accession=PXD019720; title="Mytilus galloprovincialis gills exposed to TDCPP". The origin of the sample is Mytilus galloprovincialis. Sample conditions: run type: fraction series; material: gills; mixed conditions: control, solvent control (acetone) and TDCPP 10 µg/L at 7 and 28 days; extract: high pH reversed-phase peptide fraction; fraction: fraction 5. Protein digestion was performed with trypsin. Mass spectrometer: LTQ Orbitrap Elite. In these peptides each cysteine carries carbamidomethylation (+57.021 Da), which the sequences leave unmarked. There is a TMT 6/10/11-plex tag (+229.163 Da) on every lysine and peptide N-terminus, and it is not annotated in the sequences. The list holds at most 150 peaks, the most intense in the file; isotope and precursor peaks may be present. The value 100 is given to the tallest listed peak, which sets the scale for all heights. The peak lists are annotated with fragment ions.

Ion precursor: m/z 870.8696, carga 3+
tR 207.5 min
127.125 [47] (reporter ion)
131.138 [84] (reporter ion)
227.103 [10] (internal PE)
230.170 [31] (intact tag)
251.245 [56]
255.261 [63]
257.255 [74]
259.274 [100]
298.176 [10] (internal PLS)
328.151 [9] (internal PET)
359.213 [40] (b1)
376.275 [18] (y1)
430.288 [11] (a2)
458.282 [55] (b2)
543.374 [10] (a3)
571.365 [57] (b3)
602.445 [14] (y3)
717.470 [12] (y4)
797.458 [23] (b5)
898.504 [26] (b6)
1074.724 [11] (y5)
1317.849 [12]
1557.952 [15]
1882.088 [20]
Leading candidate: EVLPETPLSVIEKDLLK 99%
Bonds covered: 9 of 16
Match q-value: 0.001
Source protein: Lipid droplet-regulating VLDL assembly factor AUP1 (MGAL_10B022963, A0A8B6EU53)
Location: 301-317
Taxon: Mytilus galloprovincialis
Observed mass: 2609.587 Da